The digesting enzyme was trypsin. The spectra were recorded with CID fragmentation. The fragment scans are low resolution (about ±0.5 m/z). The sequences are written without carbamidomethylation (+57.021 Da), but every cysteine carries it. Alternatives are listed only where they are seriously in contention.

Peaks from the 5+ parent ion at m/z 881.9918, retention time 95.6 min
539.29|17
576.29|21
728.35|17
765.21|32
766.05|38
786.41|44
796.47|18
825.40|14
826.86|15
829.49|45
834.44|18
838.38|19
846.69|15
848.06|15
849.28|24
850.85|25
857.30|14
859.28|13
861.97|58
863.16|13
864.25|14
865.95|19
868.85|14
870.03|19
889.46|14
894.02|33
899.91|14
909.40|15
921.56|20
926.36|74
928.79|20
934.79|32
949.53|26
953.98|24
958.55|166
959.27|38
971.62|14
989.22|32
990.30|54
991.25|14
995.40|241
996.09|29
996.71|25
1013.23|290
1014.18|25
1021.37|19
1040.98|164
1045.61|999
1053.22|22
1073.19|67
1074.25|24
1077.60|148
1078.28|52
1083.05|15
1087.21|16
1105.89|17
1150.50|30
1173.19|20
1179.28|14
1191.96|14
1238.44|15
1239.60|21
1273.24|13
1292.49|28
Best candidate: VEEAFEEEEFHEVQEYFEEEEFHEVEEFIRVEER, probability 0.90
Chemical formula: C197H273N45O71 | Calculated monoisotopic mass: 4404.9135 Da | Error: +2.1 ppm | Cleavages seen: 5 of 33 | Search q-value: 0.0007 | Measured neutral mass: 4404.923 Da
Explained peaks: 576.29 b5; 786.41 y12^2; 1013.23 b16^2; 1077.60 y8; 1239.60 b10